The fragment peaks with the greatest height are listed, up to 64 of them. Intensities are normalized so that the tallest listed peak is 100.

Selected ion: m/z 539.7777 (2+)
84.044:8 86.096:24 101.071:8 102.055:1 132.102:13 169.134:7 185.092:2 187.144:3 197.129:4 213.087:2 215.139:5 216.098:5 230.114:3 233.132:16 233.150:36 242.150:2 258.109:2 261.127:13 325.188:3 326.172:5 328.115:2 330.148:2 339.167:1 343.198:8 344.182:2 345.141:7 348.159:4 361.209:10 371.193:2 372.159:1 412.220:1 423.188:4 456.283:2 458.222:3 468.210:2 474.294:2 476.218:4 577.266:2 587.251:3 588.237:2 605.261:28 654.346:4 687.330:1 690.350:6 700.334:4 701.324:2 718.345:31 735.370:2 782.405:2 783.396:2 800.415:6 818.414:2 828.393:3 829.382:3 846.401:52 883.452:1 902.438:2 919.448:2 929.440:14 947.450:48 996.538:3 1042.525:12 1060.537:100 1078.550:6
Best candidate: M(+15.99)LSQEIQTL
Confidence: very strong, 99%
Modifications: oxidation on M1
Elemental formula: C45H79N11O17S
Calculated mass: 1077.5376 Da
Error: +3.0 ppm
Explained intensity: 72%
Cleavages seen: 7 of 8
Taxon: Homo sapiens
Order not shown by the fragments: M1-L2
Fragment ions:
| m/z | ion |
|---|---|
| 846.401 | b(7) |
| 947.450 | b(8) |
| 233.150 | y(2) |
| 718.345 | b(6) |
| 605.261 | b(5) |
| 86.096 | immonium L/I |
| 233.132 | a(2) |
| 929.440 | b(8)-H2O |
| 132.102 | y(1) |
| 261.127 | b(2) |
| 361.209 | y(3) |
| 101.071 | immonium Q |
| 343.198 | y(3)-H2O |
| 84.044 | immonium E-H2O |
| 345.141 | internal SQE |
| 1078.550 | p |
| 800.415 | y(7)-H2O |
| 690.350 | a(6) |
| 215.139 | y(2)-H2O |
| 216.098 | internal SQ |
| 476.218 | b(4) |
| 197.129 | b(2)-CH4SO |
| 700.334 | b(6)-H2O |
| 348.159 | b(3) |
| 654.346 | b(6)-CH4SO |
| 458.222 | internal LSQE |
| 829.382 | b(7)-NH3 |
| 828.393 | b(7)-H2O |
| 587.251 | b(5)-H2O |
| 230.114 | internal QT |
| 258.109 | internal QE |
| 344.182 | y(3)-NH3 |
| 577.266 | a(5) |
| 330.148 | b(3)-H2O |
| 588.237 | b(5)-NH3 |
| 782.405 | b(7)-CH4SO |
| 242.150 | internal IQ |
| 818.414 | a(7) |
| 456.283 | y(4)-H2O |
| 474.294 | y(4) |
| 371.193 | internal QEI |
| 701.324 | b(6)-NH3 |
| 102.055 | immonium E |
| 412.220 | b(4)-CH4SO |
| 883.452 | b(8)-CH4SO |

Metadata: Derived from Homo sapiens. Conditions of this sample: run type: fraction series; strain: SK-N-MC expressing HLA-A*02:01; material: cells; health: Ewing sarcoma; treatment: untreated; extract: HLA class I peptides (bb7.2 immunoprecipitation); fraction: 1. The peptides under study were measured in the absence of a protease digestion step. The instrument was Orbitrap Fusion.